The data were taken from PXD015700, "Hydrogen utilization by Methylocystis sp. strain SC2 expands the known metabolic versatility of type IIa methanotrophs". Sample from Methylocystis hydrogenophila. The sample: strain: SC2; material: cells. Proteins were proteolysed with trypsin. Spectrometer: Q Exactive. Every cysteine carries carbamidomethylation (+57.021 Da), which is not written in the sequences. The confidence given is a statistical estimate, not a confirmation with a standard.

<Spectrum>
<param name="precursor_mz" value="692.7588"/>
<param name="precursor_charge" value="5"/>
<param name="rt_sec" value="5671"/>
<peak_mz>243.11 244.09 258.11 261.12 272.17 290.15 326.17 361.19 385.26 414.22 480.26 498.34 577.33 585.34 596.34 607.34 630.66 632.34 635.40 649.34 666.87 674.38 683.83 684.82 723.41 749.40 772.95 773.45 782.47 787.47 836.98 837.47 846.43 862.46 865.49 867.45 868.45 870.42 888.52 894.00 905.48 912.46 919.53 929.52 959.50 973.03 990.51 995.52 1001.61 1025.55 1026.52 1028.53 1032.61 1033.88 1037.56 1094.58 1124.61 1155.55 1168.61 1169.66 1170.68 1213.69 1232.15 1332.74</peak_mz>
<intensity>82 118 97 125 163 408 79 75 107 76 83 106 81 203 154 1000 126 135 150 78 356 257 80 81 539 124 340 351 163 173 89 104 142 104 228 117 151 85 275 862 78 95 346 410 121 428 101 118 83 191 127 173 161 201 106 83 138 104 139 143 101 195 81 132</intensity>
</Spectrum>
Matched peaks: 272.17: y2 +PR, 385.26: y3 +L, 498.34: y4 +L, 635.40: y5 +H, 782.47: y6 +F, 919.53: y7 +H, 1032.61: y8 +L, 1169.66: y9 +H, 585.34: y9(2+), 1332.74: y10 +Y, 666.87: y10(2+), 723.41: y11(2+) +I, 772.95: y12(2+) +V, 836.98: y13(2+) +Q, 865.49: y14(2+) +G, 577.33: y14(3+), 894.00: y15(2+) +G, 596.34: y15(3+), 929.52: y16(2+) +A, 973.03: y17(2+) +S, 1037.56: y18(2+) +E, 1094.58: y19(2+) +N, 1232.15: y21(2+) +QF, 867.45: y22(3+) +H, 995.52: y26(3+), 1033.88: y27(3+) +D, 290.15: b3 +AFA, 361.19: b4 +A, 243.11: internal-GGQ, 244.09: internal-NE, 258.11: internal-AAD, 414.22: internal-IYH, 480.26: internal-TLHQ, 773.45: y12(2+)+i, 837.47: y13(2+)+i
Possible identities:
1) AFAADGLTLHQFNESAGGQVIYHLHFHLLPR [99%]
Formula: C160H235N45O42; Precursor mass error: -1.7 ppm; Matched intensity: 61%; Bond coverage: 23 of 30; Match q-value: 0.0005; Order not fixed by the main ion series: A1-A3, G6-L9, Q11-F12, P30-R31